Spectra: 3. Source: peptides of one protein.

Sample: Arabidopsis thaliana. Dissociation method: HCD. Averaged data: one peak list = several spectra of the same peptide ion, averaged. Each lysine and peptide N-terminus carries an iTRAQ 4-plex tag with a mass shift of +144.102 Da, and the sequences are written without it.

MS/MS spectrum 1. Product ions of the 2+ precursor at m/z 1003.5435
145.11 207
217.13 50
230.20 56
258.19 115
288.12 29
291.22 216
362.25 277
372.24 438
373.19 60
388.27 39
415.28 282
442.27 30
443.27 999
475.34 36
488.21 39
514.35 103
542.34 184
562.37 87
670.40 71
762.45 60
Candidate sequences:
* LNAVQSPFQDAESIAK, probability 99%
Annotated peaks: {"145.11": "cleaved tag", "230.20": "a1", "258.19": "b1", "288.12": "AES internal", "291.22": "y1", "362.25": "y2", "372.24": "b2", "373.19": "PFQ internal", "415.28": "a3", "443.27": "b3", "475.34": "y3", "488.21": "PFQD internal", "514.35": "a4", "542.34": "b4", "562.37": "y4", "670.40": "b5", "762.45": "y6"}

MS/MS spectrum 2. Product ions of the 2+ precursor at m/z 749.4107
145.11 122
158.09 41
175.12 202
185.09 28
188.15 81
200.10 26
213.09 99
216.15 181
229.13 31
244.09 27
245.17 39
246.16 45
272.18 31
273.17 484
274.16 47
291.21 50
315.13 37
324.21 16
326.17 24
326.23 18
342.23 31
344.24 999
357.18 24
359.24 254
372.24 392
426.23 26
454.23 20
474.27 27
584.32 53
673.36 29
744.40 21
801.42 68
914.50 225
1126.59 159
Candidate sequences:
* AGVPDLGAAQDLAR, probability 99%
Annotated peaks: {"145.11": "cleaved tag", "158.09": "y1-NH3", "175.12": "y1", "185.09": "PD-CO internal", "188.15": "a1", "200.10": "AQ internal", "213.09": "PD internal", "216.15": "b1", "229.13": "y2-NH3", "244.09": "QD internal", "245.17": "a2", "246.16": "y2", "273.17": "b2", "315.13": "AQD internal", "326.17": "PDL internal", "344.24": "a3", "357.18": "QDL internal", "359.24": "y3", "372.24": "b3", "454.23": "PDLGA internal", "474.27": "y4", "584.32": "b5", "673.36": "y6", "744.40": "y7", "801.42": "y8", "914.50": "y9", "1126.59": "y11"}

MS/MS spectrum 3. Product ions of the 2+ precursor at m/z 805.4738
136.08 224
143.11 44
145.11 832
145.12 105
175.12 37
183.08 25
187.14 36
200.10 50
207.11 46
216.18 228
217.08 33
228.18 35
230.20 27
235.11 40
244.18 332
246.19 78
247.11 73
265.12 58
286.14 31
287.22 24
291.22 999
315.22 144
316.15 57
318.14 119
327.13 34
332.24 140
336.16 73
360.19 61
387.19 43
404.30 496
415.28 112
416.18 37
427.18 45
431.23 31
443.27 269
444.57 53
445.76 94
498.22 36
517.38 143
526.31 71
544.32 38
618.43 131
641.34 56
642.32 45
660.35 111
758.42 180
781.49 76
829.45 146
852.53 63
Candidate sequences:
* VAQTDVAYTLIK, probability 99%
Annotated peaks: {"136.08": "immonium Y", "145.11": "cleaved tag", "200.10": "AQ internal", "207.11": "AY-CO internal", "216.18": "a1", "217.08": "TD internal", "235.11": "AY internal", "244.18": "b1", "247.11": "YT-H2O internal", "265.12": "YT internal", "286.14": "DVA internal", "287.22": "a2", "291.22": "y1", "315.22": "b2", "316.15": "TDV internal", "318.14": "AYT-H2O internal", "336.16": "AYT internal", "387.19": "TDVA internal", "404.30": "y2", "415.28": "a3", "416.18": "AQTD internal", "443.27": "b3", "517.38": "y3", "526.31": "b4-H2O", "544.32": "b4", "618.43": "y4", "641.34": "b5-H2O", "642.32": "b5-NH3", "758.42": "b6", "781.49": "y5", "829.45": "b7", "852.53": "y6"}

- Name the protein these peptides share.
  Protein PLASTID TRANSCRIPTIONALLY ACTIVE 16, chloroplastic (PTAC16, Q9STF2).

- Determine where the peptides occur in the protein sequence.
  AGVPDLGAAQDLAR (120-133), LNAVQSPFQDAESIAK (149-164), VAQTDVAYTLIK (249-260).

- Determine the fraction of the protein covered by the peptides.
  They cover 42 of 510 residues (8%).